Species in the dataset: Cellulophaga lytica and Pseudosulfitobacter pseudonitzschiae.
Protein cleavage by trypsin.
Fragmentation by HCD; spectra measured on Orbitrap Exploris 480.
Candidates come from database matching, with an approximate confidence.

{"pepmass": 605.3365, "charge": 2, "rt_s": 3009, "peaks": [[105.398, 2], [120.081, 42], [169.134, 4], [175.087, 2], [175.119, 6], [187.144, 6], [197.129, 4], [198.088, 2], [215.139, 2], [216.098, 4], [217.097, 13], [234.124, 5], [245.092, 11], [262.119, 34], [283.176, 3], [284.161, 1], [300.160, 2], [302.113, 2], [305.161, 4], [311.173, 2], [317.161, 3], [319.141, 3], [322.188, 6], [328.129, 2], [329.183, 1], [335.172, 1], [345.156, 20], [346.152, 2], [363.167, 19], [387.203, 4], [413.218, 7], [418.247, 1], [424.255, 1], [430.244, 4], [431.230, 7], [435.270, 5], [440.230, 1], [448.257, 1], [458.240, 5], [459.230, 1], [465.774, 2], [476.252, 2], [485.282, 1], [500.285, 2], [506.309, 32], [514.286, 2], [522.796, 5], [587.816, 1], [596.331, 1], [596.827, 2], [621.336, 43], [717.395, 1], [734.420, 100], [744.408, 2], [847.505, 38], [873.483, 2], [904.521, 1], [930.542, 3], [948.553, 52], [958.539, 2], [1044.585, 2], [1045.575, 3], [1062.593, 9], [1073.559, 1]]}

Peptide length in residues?
The peptide has 10 residues.

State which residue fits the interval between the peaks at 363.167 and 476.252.
The match is leucine or isoleucine (L/I): gap 113.085, residue mass 113.084.

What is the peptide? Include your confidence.
FNTILDAIFR
ID confidence: 99%

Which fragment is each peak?
120.08 imm. F, 175.12 y1, 187.14 int(TI-CO), 197.13 int(TI-H2O), 198.09 int(NT-H2O), 215.14 int(TI), 216.10 int(NT), 234.12 a2, 245.09 b2-NH3, 262.12 b2, 305.16 y2-NH3, 311.17 y5^2, 322.19 y2, 329.18 int(NTI), 335.17 a3, 345.16 b3-H2O, 363.17 b3, 418.25 y3-NH3, 424.26 y7^2, 435.27 y3, 448.26 a4, 458.24 b4-H2O, 465.77 y8-H2O^2, 476.25 b4, 506.31 y4, 522.80 y9-H2O^2, 596.33 p-H2O^2, 596.83 p-NH3^2, 621.34 y5, 717.40 y6-NH3, 734.42 y6, 847.51 y7, 930.54 y8-H2O, 948.55 y8, 1044.59 y9-H2O, 1045.58 y9-NH3, 1062.59 y9

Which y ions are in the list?
y1, y2, y3, y4, y5, y6, y7, y8 and y9.

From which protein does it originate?
Chromosome segregation protein (Celly_2408, F0RHF9, Cellulophaga lytica), residues 562 to 571.

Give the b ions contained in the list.
b2, b3 and b4.

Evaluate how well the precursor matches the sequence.
The computed m/z is 605.3350; the error is therefore +2.6 ppm.